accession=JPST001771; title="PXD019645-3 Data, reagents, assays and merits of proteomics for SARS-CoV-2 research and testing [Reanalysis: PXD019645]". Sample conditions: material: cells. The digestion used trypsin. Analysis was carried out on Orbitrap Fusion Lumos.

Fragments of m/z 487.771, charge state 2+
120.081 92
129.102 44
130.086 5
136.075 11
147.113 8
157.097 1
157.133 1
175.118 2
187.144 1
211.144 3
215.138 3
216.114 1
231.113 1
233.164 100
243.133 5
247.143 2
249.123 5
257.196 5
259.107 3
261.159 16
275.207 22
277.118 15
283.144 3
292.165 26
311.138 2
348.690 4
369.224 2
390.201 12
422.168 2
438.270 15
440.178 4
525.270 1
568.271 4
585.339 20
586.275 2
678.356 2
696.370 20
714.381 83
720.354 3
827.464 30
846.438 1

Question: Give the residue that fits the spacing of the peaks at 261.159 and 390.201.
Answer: Subtraction gives 129.042, which matches the residue mass of glutamate (E) (129.043).

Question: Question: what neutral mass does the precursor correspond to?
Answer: The neutral mass is 973.527 Da, from (m/z − 1.00728) × 2.

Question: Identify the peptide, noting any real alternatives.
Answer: FLEFYKK
Confidence: very high

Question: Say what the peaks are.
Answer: y1 (147.113), y2 (275.207), y3 (438.270), y4 (585.339), y5 (714.381), y6 (827.464), b2 (261.159), b3 (390.201), y1-H2O (129.102), y1-NH3 (130.086), y2-H2O (257.196), y5-H2O (696.370), y5-H2O 2+ (348.690), a2 (233.164), internal-LE-CO (215.138), internal-LE (243.133), internal-EF-CO (249.123), internal-EF-H2O (259.107), internal-EF (277.118), internal-FY-CO (283.144), internal-YK (292.165), internal-FY (311.138), internal-EFY-H2O (422.168), internal-EFY (440.178), internal-EFYK (568.271), imm F (120.081), imm Y (136.075)

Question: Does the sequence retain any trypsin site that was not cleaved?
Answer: 1, on the C-terminal side of K6.

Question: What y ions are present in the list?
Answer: y1, y2, y3, y4, y5 and y6.